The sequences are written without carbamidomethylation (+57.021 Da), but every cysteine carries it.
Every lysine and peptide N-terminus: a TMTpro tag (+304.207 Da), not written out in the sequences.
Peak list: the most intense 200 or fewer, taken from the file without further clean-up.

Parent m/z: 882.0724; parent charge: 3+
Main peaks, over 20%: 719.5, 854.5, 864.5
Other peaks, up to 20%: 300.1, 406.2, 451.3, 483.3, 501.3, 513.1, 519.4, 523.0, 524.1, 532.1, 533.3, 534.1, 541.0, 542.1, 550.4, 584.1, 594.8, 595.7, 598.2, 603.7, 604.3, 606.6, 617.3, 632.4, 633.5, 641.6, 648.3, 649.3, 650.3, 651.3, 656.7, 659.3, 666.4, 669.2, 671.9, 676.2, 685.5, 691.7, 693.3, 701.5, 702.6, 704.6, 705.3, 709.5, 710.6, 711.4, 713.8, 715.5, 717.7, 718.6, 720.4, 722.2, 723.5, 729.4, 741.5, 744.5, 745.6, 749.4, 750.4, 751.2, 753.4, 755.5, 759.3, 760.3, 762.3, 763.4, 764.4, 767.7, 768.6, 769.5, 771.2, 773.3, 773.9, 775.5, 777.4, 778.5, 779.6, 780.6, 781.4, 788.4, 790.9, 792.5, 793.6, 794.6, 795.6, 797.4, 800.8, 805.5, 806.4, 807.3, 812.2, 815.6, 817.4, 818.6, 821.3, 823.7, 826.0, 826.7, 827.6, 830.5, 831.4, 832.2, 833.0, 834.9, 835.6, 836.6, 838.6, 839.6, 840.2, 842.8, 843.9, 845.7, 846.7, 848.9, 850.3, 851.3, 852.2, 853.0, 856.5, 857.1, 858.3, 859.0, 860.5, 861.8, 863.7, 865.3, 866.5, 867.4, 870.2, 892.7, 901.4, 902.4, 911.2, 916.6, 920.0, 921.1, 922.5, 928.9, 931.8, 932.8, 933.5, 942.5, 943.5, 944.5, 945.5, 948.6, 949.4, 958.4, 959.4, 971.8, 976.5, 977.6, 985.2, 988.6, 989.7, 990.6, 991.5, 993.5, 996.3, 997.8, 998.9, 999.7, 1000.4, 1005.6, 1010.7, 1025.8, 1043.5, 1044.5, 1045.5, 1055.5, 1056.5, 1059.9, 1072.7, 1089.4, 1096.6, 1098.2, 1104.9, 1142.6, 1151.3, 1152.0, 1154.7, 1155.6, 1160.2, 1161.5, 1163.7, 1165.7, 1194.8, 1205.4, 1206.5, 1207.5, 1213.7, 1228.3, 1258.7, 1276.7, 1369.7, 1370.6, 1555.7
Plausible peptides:
  NYM[Oxidation]DAQYYGEIGIGTPPQCF - 0.90
Error: +0.3 ppm
Intensity explained: 24%
Bond coverage: 10 of 19
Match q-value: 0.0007
Source protein: Cathepsin D (CTSD, P07339)
Protein's organism: Homo sapiens
Precursor neutral mass: 2643.195 Da
Termini: one end was not made by the enzyme
Residues whose order the peaks leave open: N1-Q6, G9-E10, P16-Q18, C19-F20
Peak annotations: 648.3 (y5), 649.3 (y5 isotope), 685.5 (b8 2+), 749.4 (y6), 750.4 (y6 isotope), 778.5 (b10 2+), 788.4 (y7-H2O), 806.4 (y7), 807.3 (y7 isotope), 834.9 (b11 2+), 854.5 (b12-H2O 2+), 863.7 (b12 2+), 920.0 (b13 2+), 948.6 (b14 2+), 976.5 (y9), 998.9 (b15 2+), 1043.5 (b6), 1044.5 (b6 isotope), 1160.2 (b18 2+), 1206.5 (b7), 1207.5 (b7 isotope)

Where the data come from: The sample derives from Homo sapiens. Sample conditions: material: retina (macular punch inferior to fovea); mixed in multiplex: post-mortem interval 12 h and 18 h, 7 donors; fraction: high pH fraction 24% acetonitrile. The digest was prepared with trypsin. MS2 spectra: CID, acquired on Orbitrap Eclipse. MS2 resolution: low (0.5 m/z tolerance).